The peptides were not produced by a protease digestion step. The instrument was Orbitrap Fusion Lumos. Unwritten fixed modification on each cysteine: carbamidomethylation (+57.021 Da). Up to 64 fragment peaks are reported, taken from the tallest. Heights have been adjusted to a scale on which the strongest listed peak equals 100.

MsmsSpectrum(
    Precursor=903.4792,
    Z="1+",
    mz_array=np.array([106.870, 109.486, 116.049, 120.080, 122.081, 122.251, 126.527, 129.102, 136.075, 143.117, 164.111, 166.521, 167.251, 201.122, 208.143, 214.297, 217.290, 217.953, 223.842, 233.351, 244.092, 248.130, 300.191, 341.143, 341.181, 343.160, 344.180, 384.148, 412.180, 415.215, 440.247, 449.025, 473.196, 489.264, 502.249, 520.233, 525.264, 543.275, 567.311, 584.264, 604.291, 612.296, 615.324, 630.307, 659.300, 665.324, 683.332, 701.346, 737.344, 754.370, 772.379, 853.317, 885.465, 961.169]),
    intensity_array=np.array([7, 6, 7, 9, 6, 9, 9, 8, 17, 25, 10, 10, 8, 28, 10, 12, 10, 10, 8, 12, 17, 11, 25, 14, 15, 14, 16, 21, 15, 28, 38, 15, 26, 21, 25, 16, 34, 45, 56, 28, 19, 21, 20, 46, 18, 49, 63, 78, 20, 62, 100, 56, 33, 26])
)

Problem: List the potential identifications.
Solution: SLVDQSAAL (confidence 0.99)

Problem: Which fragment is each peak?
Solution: y(5) at 489.264; y(6) at 604.291; b(2) at 201.122; b(3) at 300.191; b(4) at 415.215; b(5) at 543.275; b(6) at 630.307; b(7) at 701.346; b(8) at 772.379; b(5)-H2O at 525.264; b(6)-H2O at 612.296; b(7)-H2O at 683.332; b(8)-H2O at 754.370; parent-H2O at 885.465; int DQ at 244.092; int VDQ at 343.160

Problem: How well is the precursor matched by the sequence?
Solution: The theoretical m/z is 903.4782, which gives an error of +1.1 ppm.

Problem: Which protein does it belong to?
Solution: Suppressor of IKBKE 1 (SIKE1, Q9BRV8, Homo sapiens), residues 28 to 36.